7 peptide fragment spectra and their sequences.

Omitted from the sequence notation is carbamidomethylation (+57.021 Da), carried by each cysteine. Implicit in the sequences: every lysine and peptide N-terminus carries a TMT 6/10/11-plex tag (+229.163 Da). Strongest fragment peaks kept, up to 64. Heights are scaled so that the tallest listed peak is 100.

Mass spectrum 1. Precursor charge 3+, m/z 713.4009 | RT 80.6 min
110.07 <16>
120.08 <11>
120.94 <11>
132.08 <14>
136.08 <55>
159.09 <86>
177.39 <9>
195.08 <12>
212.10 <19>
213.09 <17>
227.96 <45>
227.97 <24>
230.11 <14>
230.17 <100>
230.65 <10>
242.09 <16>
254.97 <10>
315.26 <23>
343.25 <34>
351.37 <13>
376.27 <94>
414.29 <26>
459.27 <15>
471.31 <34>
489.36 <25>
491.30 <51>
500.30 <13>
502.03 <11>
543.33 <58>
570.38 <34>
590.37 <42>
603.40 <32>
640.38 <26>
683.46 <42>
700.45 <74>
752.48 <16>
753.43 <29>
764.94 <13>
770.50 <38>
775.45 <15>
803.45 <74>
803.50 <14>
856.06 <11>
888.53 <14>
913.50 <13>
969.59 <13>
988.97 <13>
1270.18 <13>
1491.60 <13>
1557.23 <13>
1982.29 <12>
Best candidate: LQVISAQTEWYVDK
Chance of being right: 0.99
Precursor mass error: -0.8 ppm
Observed mass: 2137.181 Da
Interpreted peaks: 376.27 [y1], 491.30 [y2], 590.37 [y3], 753.43 [y4], 343.25 [b1], 471.31 [b2], 570.38 [b3], 683.46 [b4], 770.50 [b5], 969.59 [b7], 752.48 [b5-18], 315.26 [a1], 212.10 [int QT-18], 230.11 [int QT], 136.08 [Y immonium], 159.09 [W immonium], 230.17 [tag ion]

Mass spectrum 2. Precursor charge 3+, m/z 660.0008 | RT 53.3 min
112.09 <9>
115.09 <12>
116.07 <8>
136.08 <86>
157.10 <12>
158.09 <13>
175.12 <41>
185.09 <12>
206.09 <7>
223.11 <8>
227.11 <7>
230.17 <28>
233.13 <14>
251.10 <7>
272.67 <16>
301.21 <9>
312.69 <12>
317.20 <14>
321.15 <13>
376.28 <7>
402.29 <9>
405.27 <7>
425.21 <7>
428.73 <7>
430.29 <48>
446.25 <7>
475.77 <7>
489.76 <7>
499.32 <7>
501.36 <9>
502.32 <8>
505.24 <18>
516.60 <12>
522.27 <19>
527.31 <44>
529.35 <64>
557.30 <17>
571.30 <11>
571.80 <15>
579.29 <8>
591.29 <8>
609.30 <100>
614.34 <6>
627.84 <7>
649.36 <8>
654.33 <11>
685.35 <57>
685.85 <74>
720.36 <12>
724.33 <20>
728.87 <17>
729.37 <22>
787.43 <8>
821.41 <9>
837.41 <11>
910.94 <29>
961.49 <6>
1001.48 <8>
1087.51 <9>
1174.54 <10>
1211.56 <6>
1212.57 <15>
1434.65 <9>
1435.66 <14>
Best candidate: ASRPYSSYLDSPSYR
Chance of being right: 0.99
Precursor mass error: +0.5 ppm
Observed mass: 1976.981 Da
Interpreted peaks: 175.12 [y1], 425.21 [y3], 522.27 [y4], 609.30 [y5], 724.33 [y6], 837.41 [y7], 1087.51 [y9], 1174.54 [y10], 1434.65 [y12], 301.21 [b1], 272.67 [b3(2+)], 446.25 [b6(2+)], 489.76 [b7(2+)], 571.30 [b8(2+)], 627.84 [b9(2+)], 685.35 [b10(2+)], 728.87 [b11(2+)], 158.09 [y1-17], 321.15 [y2-17], 505.24 [y4-17], 591.29 [y5-18], 527.31 [b3-17], 312.69 [b4-17(2+)], 787.43 [b5-17], 961.49 [b7-17], 654.33 [precursor-17(3+)], 157.10 [int SP-28], 185.09 [int SP], 223.11 [int YS-28], 251.10 [int YS], 112.09 [R-17 immonium], 136.08 [Y immonium], 230.17 [tag ion], 571.80 [b8(2+) 13C], 685.85 [b10(2+) 13C], 729.37 [b11(2+) 13C], 1435.66 [y12 13C]

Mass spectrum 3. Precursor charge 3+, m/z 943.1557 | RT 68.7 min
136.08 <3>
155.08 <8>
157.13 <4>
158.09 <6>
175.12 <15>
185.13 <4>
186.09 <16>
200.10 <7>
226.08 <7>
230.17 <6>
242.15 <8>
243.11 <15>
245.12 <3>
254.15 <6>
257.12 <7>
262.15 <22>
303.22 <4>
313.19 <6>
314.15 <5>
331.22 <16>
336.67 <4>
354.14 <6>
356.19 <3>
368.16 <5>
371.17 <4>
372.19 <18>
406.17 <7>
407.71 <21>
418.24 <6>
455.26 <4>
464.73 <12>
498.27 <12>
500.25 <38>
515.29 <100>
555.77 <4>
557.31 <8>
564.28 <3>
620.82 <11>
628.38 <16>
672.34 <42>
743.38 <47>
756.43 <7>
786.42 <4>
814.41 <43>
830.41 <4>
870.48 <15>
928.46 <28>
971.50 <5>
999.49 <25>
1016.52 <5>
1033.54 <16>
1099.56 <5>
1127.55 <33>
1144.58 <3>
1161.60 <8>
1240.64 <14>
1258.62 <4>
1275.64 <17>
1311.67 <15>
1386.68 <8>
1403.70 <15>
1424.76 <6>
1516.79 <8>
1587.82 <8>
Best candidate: TPEDAANAQLAIQNQYNQLPGVSR
Chance of being right: 0.99
Precursor mass error: -0.4 ppm
Observed mass: 2826.445 Da
Interpreted peaks: 175.12 [y1], 262.15 [y2], 418.24 [y4], 515.29 [y5], 628.38 [y6], 756.43 [y7], 870.48 [y8], 1033.54 [y9], 1161.60 [y10], 1275.64 [y11], 1403.70 [y12], 1516.79 [y13], 1587.82 [y14], 331.22 [b1], 557.31 [b3], 672.34 [b4], 743.38 [b5], 814.41 [b6], 928.46 [b7], 999.49 [b8], 1127.55 [b9], 1240.64 [b10], 1311.67 [b11], 1424.76 [b12], 158.09 [y1-17], 245.12 [y2-17], 498.27 [y5-17], 1016.52 [y9-17], 1144.58 [y10-17], 1258.62 [y11-17], 1386.68 [y12-17], 303.22 [a1], 786.42 [a6], 971.50 [a8], 1099.56 [a9], 155.08 [int PG], 157.13 [int LA-28], 185.13 [int LA], 186.09 [int AN], 200.10 [int AQ], 242.15 [int QL], 243.11 [int QN], 254.15 [int PGV], 257.12 [int AAN], 313.19 [int AQL], 314.15 [int NAQ], 356.19 [int IQN], 371.17 [int QNQ], 406.17 [int NQY], 136.08 [Y immonium], 230.17 [tag ion]

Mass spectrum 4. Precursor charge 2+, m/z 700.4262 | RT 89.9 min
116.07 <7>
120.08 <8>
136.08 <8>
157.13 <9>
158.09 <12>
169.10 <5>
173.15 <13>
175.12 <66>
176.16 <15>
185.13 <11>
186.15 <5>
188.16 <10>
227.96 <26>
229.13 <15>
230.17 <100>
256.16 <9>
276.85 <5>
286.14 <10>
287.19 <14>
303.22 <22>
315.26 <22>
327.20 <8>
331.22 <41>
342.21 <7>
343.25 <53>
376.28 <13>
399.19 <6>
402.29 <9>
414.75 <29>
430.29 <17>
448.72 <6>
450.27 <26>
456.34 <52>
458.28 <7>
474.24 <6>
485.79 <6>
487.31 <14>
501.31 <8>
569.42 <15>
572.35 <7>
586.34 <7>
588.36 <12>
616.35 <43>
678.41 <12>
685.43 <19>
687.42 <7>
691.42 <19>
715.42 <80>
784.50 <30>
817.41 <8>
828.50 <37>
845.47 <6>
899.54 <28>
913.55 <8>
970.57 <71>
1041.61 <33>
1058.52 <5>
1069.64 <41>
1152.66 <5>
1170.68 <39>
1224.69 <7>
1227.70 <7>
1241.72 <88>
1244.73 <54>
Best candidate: TVGEVLAAALAR
Chance of being right: 0.99
Precursor mass error: -1.4 ppm
Observed mass: 1398.838 Da
Interpreted peaks: 175.12 [y1], 501.31 [y5], 572.35 [y6], 685.43 [y7], 784.50 [y8], 913.55 [y9], 485.79 [y10(2+)], 1069.64 [y11], 331.22 [b1], 430.29 [b2], 487.31 [b3], 616.35 [b4], 715.42 [b5], 828.50 [b6], 899.54 [b7], 970.57 [b8], 1041.61 [b9], 158.09 [y1-17], 229.13 [y2-17], 342.21 [y3-17], 303.22 [a1], 402.29 [a2], 588.36 [a4], 687.42 [a5], 691.42 [precursor-18(2+)], 157.13 [int LA-28], 185.13 [int LA], 256.16 [int LAA], 286.14 [int VGE], 327.20 [int LAAA], 230.17 [tag ion]

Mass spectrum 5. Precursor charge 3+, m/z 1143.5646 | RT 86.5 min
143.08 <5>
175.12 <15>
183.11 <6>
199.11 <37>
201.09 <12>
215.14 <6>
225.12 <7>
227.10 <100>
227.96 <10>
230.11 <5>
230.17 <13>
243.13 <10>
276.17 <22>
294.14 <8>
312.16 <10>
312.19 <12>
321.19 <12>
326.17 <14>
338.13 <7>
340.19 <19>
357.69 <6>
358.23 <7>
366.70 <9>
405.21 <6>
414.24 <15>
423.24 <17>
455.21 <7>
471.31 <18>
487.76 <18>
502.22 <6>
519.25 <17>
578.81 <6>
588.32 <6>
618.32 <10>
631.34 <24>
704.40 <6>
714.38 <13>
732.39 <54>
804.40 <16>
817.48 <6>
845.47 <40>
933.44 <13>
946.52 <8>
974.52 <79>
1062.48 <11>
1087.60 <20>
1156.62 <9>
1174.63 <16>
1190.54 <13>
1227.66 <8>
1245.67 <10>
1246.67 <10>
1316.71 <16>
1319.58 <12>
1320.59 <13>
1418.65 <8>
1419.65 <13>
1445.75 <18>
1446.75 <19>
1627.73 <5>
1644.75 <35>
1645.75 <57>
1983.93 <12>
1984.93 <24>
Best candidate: AGICTLELSAAEPELPEVEQEEWVNETR
Chance of being right: 0.99
Precursor mass error: +1.9 ppm
Observed mass: 3427.672 Da
Interpreted peaks: 175.12 [y1], 276.17 [y2], 405.21 [y3], 519.25 [y4], 618.32 [y5], 804.40 [y6], 933.44 [y7], 1062.48 [y8], 1190.54 [y9], 1319.58 [y10], 1418.65 [y11], 1644.75 [y13], 1983.93 [y16], 358.23 [b2], 471.31 [b3], 631.34 [b4], 732.39 [b5], 845.47 [b6], 974.52 [b7], 1087.60 [b8], 1174.63 [b9], 1245.67 [b10], 1316.71 [b11], 1445.75 [b12], 502.22 [y4-17], 1627.73 [y13-17], 714.38 [b5-18], 1156.62 [b9-18], 1227.66 [b10-18], 704.40 [a5], 817.48 [a6], 946.52 [a7], 143.08 [int AA], 199.11 [int EP-28], 201.09 [int AE], 215.14 [int TL], 225.12 [int LE-18], 227.10 [int EP], 230.11 [int SAA], 243.13 [int LE], 326.17 [int PEV], 340.19 [int PEL], 455.21 [int PEVE], 230.17 [tag ion], 1246.67 [b10 13C], 1320.59 [y10 13C], 1419.65 [y11 13C], 1446.75 [b12 13C], 1645.75 [y13 13C], 1984.93 [y16 13C]

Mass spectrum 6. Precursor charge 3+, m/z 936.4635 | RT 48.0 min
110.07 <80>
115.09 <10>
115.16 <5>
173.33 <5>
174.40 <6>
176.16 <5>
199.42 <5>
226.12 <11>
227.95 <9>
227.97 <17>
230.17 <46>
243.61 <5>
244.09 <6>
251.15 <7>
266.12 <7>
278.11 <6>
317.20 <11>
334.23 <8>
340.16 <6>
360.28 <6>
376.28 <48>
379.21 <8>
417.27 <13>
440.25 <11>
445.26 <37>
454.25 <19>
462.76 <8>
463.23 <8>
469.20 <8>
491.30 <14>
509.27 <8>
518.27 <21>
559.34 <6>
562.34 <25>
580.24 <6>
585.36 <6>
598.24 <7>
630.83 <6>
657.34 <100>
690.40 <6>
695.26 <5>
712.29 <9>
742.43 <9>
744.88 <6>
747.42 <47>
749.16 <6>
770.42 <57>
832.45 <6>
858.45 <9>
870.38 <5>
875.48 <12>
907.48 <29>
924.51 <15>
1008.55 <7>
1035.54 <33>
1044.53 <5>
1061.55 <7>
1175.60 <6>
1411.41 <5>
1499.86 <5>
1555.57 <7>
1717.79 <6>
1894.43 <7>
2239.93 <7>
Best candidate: SQPDIHQPQNEENWQGQADK
Chance of being right: 0.99
Precursor mass error: +0.4 ppm
Observed mass: 2806.369 Da
Interpreted peaks: 376.28 [y1], 491.30 [y2], 562.34 [y3], 690.40 [y4], 747.42 [y5], 875.48 [y6], 1061.55 [y7], 1175.60 [y8], 317.20 [b1], 445.26 [b2], 657.34 [b4], 770.42 [b5], 907.48 [b6], 454.25 [b6(2+)], 1035.54 [b7], 518.27 [b7(2+)], 630.83 [b9(2+)], 858.45 [y6-17], 1044.53 [y7-17], 509.27 [b7-18(2+)], 417.27 [a2], 742.43 [a5], 226.12 [int QP], 244.09 [int NE], 251.15 [int IH], 266.12 [int HQ], 340.16 [int PQN], 379.21 [int IHQ], 463.23 [int PDIH], 469.20 [int PQNE], 598.24 [int PQNEE], 712.29 [int PQNEEN], 110.07 [H immonium], 230.17 [tag ion]

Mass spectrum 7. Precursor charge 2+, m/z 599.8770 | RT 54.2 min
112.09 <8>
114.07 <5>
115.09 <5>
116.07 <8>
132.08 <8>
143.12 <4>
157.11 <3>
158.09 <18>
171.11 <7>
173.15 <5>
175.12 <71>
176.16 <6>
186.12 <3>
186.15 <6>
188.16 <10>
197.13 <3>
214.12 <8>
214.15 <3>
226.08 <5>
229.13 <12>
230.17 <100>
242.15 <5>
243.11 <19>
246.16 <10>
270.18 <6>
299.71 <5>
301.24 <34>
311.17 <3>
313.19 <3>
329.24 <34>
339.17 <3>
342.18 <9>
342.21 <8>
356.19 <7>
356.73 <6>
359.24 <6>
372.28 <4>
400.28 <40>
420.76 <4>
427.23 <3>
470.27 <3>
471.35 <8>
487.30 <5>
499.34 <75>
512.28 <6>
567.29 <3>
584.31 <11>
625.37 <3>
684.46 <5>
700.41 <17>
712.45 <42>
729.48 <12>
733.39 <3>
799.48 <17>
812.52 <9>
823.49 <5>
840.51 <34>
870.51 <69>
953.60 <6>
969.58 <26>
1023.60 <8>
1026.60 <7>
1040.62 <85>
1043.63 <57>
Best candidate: VAVVNQLAR
Chance of being right: 0.99
Precursor mass error: -0.2 ppm
Observed mass: 1197.739 Da
Interpreted peaks: 175.12 [y1], 246.16 [y2], 359.24 [y3], 487.30 [y4], 700.41 [y6], 799.48 [y7], 870.51 [y8], 329.24 [b1], 400.28 [b2], 499.34 [b3], 712.45 [b5], 840.51 [b6], 953.60 [b7], 157.11 [y1-18], 158.09 [y1-17], 229.13 [y2-17], 342.21 [y3-17], 470.27 [y4-17], 584.31 [y5-17], 823.49 [b6-17], 301.24 [a1], 372.28 [a2], 471.35 [a3], 684.46 [a5], 812.52 [a6], 143.12 [int AV-28], 171.11 [int AV], 186.12 [int VN-28], 214.12 [int VN], 214.15 [int QL-28], 242.15 [int QL], 243.11 [int NQ], 270.18 [int AVV], 313.19 [int VVN], 342.18 [int VNQ], 356.19 [int NQL], 427.23 [int NQLA], 112.09 [R-17 immonium], 230.17 [tag ion]

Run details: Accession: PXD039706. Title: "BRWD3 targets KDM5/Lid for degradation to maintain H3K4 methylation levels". This one is from Drosophila melanogaster. Experimental condition: material: embryos; time: 18-24 h after egg laying; extract: anti-HA immunoprecipitation; mixed conditions: BRWD3-HA IP and Oregon-R control IP, 3 replicates each. Enzyme: trypsin. Spectra were acquired by HCD fragmentation; the instrument was Orbitrap Fusion.